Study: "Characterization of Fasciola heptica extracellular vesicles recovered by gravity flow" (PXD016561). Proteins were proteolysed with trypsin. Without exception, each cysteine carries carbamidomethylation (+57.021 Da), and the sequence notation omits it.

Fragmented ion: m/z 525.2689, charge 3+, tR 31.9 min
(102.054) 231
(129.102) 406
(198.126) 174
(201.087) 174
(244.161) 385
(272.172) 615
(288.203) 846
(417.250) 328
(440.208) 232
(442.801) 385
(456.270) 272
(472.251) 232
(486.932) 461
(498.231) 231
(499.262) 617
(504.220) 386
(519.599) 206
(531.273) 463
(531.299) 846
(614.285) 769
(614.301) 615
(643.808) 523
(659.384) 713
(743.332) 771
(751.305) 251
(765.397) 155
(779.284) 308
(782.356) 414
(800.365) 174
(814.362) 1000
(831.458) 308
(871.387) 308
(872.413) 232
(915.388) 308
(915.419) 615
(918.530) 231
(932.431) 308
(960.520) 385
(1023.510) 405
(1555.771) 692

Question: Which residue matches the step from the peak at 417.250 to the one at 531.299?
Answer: The separation is 114.049, consistent with asparagine (N) at residue mass 114.043.

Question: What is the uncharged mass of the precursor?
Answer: With 1.00728 as the proton mass, (m/z − 1.00728) × 3 = 1572.785 Da.

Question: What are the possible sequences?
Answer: DLRNDEATKNELR (confident)

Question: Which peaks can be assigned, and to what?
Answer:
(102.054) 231 immonium E
(129.102) 406 unknown
(198.126) 174 unknown
(201.087) 174 internal-EA
(244.161) 385 unknown
(272.172) 615 unknown
(288.203) 846 y2
(417.250) 328 y3
(440.208) 232 unknown
(442.801) 385 unknown
(456.270) 272 unknown
(472.251) 232 y8-17^2+
(486.932) 461 unknown
(498.231) 231 unknown
(499.262) 617 b4
(504.220) 386 unknown
(519.599) 206 parent-17^3+
(531.273) 463 unknown
(531.299) 846 y4
(614.285) 769 b5
(614.301) 615 unknown
(643.808) 523 b11^2+
(659.384) 713 y5
(743.332) 771 b6
(751.305) 251 unknown
(765.397) 155 unknown
(779.284) 308 unknown
(782.356) 414 unknown
(800.365) 174 unknown
(814.362) 1000 b7
(831.458) 308 y7
(871.387) 308 unknown
(872.413) 232 unknown
(915.388) 308 unknown
(915.419) 615 b8
(918.530) 231 unknown
(932.431) 308 unknown
(960.520) 385 y8
(1023.510) 405 unknown
(1555.771) 692 unknown

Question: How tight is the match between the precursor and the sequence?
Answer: The calculated value is m/z 525.2691, and the resulting error is -0.5 ppm.

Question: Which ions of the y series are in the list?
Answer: y2, y3, y4, y5, y7 and y8.